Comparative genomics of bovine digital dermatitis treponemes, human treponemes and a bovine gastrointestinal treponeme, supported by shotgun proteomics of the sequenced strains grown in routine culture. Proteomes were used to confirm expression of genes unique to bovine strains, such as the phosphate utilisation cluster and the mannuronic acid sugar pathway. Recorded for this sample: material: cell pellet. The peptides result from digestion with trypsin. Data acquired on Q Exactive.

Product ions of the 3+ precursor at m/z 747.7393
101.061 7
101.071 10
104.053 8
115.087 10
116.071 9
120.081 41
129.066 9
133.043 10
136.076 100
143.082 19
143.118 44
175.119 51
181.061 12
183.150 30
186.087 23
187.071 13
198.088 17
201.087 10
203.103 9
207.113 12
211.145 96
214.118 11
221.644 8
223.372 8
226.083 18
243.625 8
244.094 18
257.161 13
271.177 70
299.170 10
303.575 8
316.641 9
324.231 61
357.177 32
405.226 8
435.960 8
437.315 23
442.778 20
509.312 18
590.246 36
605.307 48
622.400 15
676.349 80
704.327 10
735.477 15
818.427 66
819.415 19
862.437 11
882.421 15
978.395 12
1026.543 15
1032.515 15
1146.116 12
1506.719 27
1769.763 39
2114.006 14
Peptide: AGGIPLILPFTEDVAAAAEMVR 99%
Modified residues: none | Chemical formula: C101H165N25O30S | Precursor error: +3.8 ppm | Matched intensity: 51% | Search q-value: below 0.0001 | Stretches of unproven order: A1-G2, P5-L6, P9-E12, D13-V14, A18-E19, M20-V21
Ion assignments: {"y(6)": 676.349, "a(4)": 271.177, "y(8)": 818.427, "int(IPL)": 324.231, "y(1)": 175.119, "y(5)": 605.307, "immonium F": 120.081, "int(PFTED)": 590.246, "int(DVAA)": 357.177, "y(14)": 1506.719, "b(3)": 186.087, "int(IPLI)": 437.315, "b(6)": 509.312, "b(8)": 735.477, "b(7)": 622.400, "y(10)": 1032.515, "y(2)-NH3": 257.161, "int(AAA)": 214.118, "a(2)": 101.071, "b(4)": 299.170, "b(2)": 129.066, "y(3)": 405.226, "immonium M": 104.053}